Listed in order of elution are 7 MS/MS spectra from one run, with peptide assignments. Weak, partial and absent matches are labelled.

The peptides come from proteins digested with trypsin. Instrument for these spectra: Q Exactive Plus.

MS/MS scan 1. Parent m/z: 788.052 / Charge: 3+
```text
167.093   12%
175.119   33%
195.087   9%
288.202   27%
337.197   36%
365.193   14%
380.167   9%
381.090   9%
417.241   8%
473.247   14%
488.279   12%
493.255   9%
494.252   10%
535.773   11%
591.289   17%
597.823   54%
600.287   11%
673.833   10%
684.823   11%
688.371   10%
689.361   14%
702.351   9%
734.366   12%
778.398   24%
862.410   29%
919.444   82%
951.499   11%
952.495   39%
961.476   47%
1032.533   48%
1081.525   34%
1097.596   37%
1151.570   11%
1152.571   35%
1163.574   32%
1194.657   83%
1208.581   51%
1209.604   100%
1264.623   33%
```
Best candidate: LGQYRN[Deamidated]EVHTMLGQSTEEIR
Probability: 70%
Could also be: LGQ[Deamidated]YRNEVHTMLGQSTEEIR (confidence 25%)
Precursor neutral mass: 2361.134 Da
Fragment assignments (top candidate): 175.119 (y1), 288.202 (y2), 417.241 (y3), 591.289 (b10-H2O++), 600.287 (b10++), 734.366 (y6), 862.410 (b7), 919.444 (y8), 961.476 (b8), 1032.533 (y9), 1081.525 (b9-NH3), 1163.574 (y10), 1264.623 (y11)

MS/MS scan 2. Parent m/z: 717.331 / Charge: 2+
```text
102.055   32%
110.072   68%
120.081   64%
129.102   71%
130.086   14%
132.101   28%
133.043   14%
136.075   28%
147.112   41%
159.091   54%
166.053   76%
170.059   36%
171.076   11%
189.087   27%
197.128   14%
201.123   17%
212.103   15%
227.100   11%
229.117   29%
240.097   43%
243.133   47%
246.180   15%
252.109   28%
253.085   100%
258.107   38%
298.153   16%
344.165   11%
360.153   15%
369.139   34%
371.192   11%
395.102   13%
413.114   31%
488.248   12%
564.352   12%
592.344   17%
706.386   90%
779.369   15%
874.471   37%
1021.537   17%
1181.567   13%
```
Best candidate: VELLHNPAFC[Carbamidomethyl]SM[Oxidation]
Probability: 98%
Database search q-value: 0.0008
Precursor neutral mass: 1432.647 Da
Peptide ends: one end was not made by the enzyme
Fragment assignments: 102.055 (imm. E), 110.072 (imm. H), 120.081 (imm. F), 133.043 (imm. C(cam)), 166.053 (y1), 189.087 (y2-CH4SO), 201.123 (a2), 212.103 (int NP), 229.117 (b2), 243.133 (int EL), 252.109 (int HN), 253.085 (y2), 395.102 (y3-H2O), 413.114 (y3), 592.344 (b5), 706.386 (b6), 874.471 (b8), 1021.537 (b9), 1181.567 (b10)

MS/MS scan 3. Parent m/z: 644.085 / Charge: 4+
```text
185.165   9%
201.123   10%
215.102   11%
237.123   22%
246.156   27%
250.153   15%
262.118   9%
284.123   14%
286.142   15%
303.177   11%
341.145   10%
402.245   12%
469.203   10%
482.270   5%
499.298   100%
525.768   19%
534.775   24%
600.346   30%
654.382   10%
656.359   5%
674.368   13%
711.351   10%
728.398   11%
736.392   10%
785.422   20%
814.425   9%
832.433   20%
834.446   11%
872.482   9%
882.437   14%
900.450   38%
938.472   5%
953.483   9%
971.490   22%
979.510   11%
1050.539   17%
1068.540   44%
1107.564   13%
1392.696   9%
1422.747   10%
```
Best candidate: TKTETITGFQVDAIPAN[Deamidated]GQTPVQR
Probability: 99%
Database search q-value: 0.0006
Precursor neutral mass: 2572.311 Da
Fragment assignments: 215.102 (int VD), 250.153 (y4++), 284.123 (int PAN[Deamidated]), 303.177 (y2), 341.145 (int PAN[Deamidated]G), 402.245 (y3), 469.203 (int PAN[Deamidated]GQ), 482.270 (y4-NH3), 499.298 (y4), 525.768 (y10-H2O++), 534.775 (y10++), 600.346 (y5), 656.359 (b6-H2O), 674.368 (b6), 728.398 (y6), 785.422 (y7), 814.425 (b8-H2O), 832.433 (b8), 882.437 (y8-H2O), 900.450 (y8), 953.483 (y9-H2O), 971.490 (y9), 979.510 (b9), 1050.539 (y10-H2O), 1068.540 (y10), 1107.564 (b10), 1392.696 (b13)

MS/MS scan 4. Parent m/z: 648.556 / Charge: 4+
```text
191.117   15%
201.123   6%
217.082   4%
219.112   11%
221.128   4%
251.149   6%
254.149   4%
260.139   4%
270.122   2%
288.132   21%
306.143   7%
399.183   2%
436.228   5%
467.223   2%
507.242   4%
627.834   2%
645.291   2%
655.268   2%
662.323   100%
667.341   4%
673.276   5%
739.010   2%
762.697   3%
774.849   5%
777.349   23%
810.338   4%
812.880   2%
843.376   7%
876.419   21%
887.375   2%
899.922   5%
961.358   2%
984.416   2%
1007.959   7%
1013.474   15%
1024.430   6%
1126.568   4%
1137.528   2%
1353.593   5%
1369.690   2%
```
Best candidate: GTFASLSELHC[Trioxidation]DRLHVDPENFR
Probability: 85%
Precursor neutral mass: 2590.195 Da
Fragment assignments: 191.117 (int FA-CO), 201.123 (int SL), 217.082 (int SE), 219.112 (int FA), 251.149 (int LH), 288.132 (b3-H2O), 306.143 (b3), 436.228 (y3), 467.223 (int SELH), 507.242 (y8++), 645.291 (y5-NH3), 655.268 (b12++), 662.323 (y5), 739.010 (y18+++), 762.697 (y19+++), 774.849 (y12++), 777.349 (y6), 843.376 (y13++), 876.419 (y7), 899.922 (y14++), 1007.959 (y16++), 1013.474 (y8), 1126.568 (y9)

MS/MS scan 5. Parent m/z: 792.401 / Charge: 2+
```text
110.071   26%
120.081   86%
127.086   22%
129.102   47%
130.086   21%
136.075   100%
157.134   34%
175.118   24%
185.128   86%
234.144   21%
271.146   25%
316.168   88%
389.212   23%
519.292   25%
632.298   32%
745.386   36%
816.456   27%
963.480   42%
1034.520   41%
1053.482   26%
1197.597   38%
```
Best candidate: ALMAYAFALAGNQDK
Probability: 65%
Could also be: ALMAYAFALAGN[Deamidated]QNK (confidence 20%)
Precursor neutral mass: 1582.787 Da
Fragment assignments (top candidate): 120.081 (imm. F), 129.102 (y1-H2O), 130.086 (y1-NH3), 136.075 (imm. Y), 157.134 (a2), 185.128 (b2), 316.168 (b3), 632.298 (y6), 745.386 (y7), 963.480 (y9), 1034.520 (y10), 1197.597 (y11)

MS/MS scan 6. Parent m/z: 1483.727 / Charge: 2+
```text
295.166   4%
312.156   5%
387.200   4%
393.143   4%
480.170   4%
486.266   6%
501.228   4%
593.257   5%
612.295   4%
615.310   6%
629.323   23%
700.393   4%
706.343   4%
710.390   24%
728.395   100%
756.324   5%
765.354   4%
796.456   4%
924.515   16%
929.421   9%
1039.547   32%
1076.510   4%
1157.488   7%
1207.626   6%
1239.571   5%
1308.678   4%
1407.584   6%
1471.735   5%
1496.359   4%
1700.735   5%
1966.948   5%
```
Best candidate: IEGSNKVPVDPATYGQFYGGDSYIILY
Probability: 90%
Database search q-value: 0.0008
Precursor neutral mass: 2965.439 Da
Peptide ends: one end was not made by the enzyme
Fragment assignments: 295.166 (y2), 312.156 (int PVD), 387.200 (int GSNK), 501.228 (b5), 612.295 (b6-NH3), 629.323 (b6), 700.393 (a7), 710.390 (b7-H2O), 728.395 (b7), 924.515 (b9), 1039.547 (b10), 1207.626 (b12), 1308.678 (b13), 1471.735 (b14), 1966.948 (b18)

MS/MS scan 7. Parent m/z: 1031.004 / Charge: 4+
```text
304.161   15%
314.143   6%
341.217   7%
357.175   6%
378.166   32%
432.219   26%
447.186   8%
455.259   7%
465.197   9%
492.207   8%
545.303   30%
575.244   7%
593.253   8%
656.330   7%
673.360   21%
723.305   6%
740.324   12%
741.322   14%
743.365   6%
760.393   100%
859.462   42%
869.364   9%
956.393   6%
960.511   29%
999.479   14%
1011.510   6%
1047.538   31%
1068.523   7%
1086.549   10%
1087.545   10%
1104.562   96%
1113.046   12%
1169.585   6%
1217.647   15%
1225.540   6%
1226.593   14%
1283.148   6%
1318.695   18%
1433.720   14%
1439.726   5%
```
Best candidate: DYVSQFESSSLGQQLNLNLLENWDTLGSTVSQLQER and a sodium ion in place of a proton (+21.982 Da), position not fixed by the fragments
Probability: 90%
Precursor neutral mass: 4119.987 Da
Fragment assignments: 304.161 (y2), 314.143 (int GQQ), 341.217 (int LNL), 378.166 (b3), 432.219 (y3), 447.186 (b4-H2O), 455.259 (int LNLN), 465.197 (b4), 492.207 (int SQFE), 545.303 (y4), 575.244 (b5-H2O), 593.253 (b5), 656.330 (y5-NH3), 673.360 (y5), 740.324 (b6), 743.365 (y6-NH3), 760.393 (y6), 859.462 (y7), 869.364 (b7), 956.393 (b8), 960.511 (y8), 999.479 (y17++), 1047.538 (y9), 1086.549 (y10-H2O), 1087.545 (y10-NH3), 1104.562 (y10), 1113.046 (y19++), 1169.585 (y20++), 1217.647 (y11), 1225.540 (b11-H2O), 1283.148 (y22++), 1318.695 (y12), 1433.720 (y13), 1439.726 (y25++)